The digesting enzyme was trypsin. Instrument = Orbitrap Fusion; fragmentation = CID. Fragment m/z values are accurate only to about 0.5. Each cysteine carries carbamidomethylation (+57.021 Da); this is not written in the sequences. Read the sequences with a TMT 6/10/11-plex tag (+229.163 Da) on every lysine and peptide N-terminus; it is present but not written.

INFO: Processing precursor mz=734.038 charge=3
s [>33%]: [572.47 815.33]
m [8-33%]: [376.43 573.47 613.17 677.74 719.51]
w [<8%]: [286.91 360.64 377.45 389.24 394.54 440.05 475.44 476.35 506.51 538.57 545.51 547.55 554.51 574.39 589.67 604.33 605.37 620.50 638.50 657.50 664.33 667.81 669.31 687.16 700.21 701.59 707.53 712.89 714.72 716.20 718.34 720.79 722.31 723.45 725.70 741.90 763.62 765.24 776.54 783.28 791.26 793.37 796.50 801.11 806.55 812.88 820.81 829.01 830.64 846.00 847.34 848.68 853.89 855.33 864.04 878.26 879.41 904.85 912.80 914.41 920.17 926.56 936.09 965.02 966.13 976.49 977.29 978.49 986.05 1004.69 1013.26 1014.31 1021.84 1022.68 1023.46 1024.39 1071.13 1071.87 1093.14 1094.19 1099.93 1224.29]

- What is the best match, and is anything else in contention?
  M[+15.9949]NNCLSQMEQFPVK
Match confidence: 0.99
Competing matches: nothing close

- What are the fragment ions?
  286.91 y3++, 376.43 y1, 377.45 y1 isotope, 475.44 y2, 476.35 y2 isotope, 572.47 y3, 573.47 y3 isotope, 613.17 b8++, 677.74 b9++, 701.59 y4-H2O, 719.51 y4, 815.33 b11++, 830.64 y5-NH3

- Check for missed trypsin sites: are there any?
  No site was missed.

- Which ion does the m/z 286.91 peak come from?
  What appears at m/z 286.91 is y3++, namely the last 3 residues (PVK), charge 2+.

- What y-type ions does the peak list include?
  y1, y2, y3 and y4.

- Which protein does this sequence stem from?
  E3 ubiquitin-protein ligase TRIP12 (TRIP12, Q14669), residues 1222 to 1235.